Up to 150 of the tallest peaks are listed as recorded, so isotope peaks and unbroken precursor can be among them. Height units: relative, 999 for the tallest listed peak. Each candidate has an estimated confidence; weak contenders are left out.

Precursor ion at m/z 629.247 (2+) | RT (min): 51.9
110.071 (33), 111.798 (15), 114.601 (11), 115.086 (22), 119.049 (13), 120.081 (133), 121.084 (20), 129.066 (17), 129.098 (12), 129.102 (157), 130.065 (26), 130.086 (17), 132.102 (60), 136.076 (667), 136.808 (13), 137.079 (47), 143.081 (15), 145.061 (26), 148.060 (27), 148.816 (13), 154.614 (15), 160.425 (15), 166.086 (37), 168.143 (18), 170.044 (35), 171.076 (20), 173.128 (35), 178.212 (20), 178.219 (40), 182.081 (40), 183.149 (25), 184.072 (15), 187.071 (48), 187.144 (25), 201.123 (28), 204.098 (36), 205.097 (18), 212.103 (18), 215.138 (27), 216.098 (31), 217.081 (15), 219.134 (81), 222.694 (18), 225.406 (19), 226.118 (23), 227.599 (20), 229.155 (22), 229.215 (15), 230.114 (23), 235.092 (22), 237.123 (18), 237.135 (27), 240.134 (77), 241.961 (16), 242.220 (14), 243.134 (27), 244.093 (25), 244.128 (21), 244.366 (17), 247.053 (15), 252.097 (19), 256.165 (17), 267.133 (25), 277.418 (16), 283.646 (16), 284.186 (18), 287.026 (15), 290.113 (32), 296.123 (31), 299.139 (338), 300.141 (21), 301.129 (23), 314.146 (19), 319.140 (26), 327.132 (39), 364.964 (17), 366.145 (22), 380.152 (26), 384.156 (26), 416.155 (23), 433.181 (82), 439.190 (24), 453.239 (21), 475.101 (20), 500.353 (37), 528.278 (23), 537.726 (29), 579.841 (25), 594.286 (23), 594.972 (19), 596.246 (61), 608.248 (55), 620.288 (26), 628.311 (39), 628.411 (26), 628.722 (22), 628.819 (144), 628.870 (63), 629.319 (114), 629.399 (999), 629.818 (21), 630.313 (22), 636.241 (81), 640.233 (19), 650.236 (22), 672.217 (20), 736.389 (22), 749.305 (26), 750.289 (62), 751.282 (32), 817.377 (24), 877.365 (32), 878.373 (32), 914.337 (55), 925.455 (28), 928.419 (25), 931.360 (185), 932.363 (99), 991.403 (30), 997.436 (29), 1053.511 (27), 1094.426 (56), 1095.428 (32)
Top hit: YYGYDYHNY
Probability correct: 99%
Modifications: none
Calculated monoisotopic mass: 1256.4775 Da
Bond coverage: 7 of 8
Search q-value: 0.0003
Stretches of unproven order: Y4-D5
Fragment annotation: 182.081 y1 +Y; 296.123 y2 +N; 433.181 y3 +H; 596.246 y4 +Y; 931.360 y7 +GYD; 1094.426 y8 +Y; 327.132 b2 +YY; 384.156 b3 +G; 416.155 y3-NH3; 290.113 y4-NH3(2+); 914.337 y7-NH3; 366.145 b3-H2O; 299.139 a2; 301.129 internal YH; 110.071 imm H; 136.076 imm Y; 137.079 imm Y+i; 300.141 a2+i; 932.363 y7+i; 1095.428 y8+i

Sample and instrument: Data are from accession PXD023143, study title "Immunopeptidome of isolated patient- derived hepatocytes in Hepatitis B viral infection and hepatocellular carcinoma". The sample derives from Homo sapiens. Digestion enzyme: none used. These are HCD spectra acquired on Orbitrap Fusion Lumos.